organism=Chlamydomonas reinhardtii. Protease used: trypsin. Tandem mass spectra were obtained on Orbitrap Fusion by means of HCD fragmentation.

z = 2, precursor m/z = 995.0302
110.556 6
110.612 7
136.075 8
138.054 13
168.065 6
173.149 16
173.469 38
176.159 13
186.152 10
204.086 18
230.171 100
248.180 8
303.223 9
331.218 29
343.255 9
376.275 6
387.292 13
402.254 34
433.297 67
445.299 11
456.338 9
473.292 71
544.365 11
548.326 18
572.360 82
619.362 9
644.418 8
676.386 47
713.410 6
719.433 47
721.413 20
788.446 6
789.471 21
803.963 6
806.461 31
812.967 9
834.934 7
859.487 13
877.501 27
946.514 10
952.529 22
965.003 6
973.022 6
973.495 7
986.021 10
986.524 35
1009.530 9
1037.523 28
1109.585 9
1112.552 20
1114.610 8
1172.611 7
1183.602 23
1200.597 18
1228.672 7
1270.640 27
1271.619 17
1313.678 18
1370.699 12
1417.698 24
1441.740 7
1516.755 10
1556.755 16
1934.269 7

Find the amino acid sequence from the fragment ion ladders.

A precursor at m/z 995.0302 with charge 2+ means a neutral mass of 1988.046 Da.

y ions read from the C-terminal end; the starting point is water plus a proton (19.018):
y1 376.275: +357.257 = K(+229.16)
y2 548.326: +172.051 = D(+57.02)
y3 619.362: +71.036 = A
y4 676.386: +57.024 = G
y5 789.471: +113.085 = L/I
y6 952.529: +163.058 = Y
y7 1112.552: +160.023 = C(+57.02)
y8 1183.602: +71.050 = A
y9 1270.640: +87.038 = S
y10 1417.698: +147.058 = F
y11 1516.755: +99.057 = V
What remains between the final y ion and the whole peptide (MH+)? 472.30 = a gap that may be R + S, after taking off the terminal +229.16 (this step gives no order)

b fragments, read from the N-terminus, starting with one proton (1.007):
b1 331.218: +330.211 = T with the terminal +229.16
b2 402.254: +71.036 = A
b3 473.292: +71.038 = A
b4 572.360: +99.068 = V
b5 719.433: +147.073 = F
b6 806.461: +87.028 = S
b7 877.501: +71.040 = A
b8 1037.523: +160.022 = C(+57.02)
b9 1200.597: +163.074 = Y
b10 1313.678: +113.081 = L/I
b11 1370.699: +57.021 = G
b12 1441.740: +71.041 = A
How far from the last b ion to MH+ minus water? 529.30 = an unread stretch

We match the spectrum to (tmt)-TAAVFSAC(cam)YLGAD(cam)K(tmt), calculated mass 1988.044 Da. Caveat: nothing in these steps tells L from I.

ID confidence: 0.90
Peak assignments:
  230.171 intact tag
  572.360 b(4)
  473.292 b(3)
  676.386 y(4)
  719.433 b(5)
  986.524 precursor-17^2+
  402.254 b(2)
  806.461 b(6)
  331.218 b(1)
  1037.523 b(8)
  877.501 b(7)
  1270.640 y(9)
  1417.698 y(10)
  1183.602 y(8)
  952.529 y(6)
  789.471 y(5)
  1112.552 y(7)
  1200.597 b(9)
  548.326 y(2)
  1313.678 b(10)
  859.487 b(7)-18
  1370.699 b(11)
  544.365 a(4)
  445.299 a(3)
  1516.755 y(11)
  986.021 precursor-18^2+
  1009.530 a(8)
  303.223 a(1)
  619.362 y(3)
  136.075 imm Y
  1441.740 b(12)
  376.275 y(1)
  788.446 b(6)-18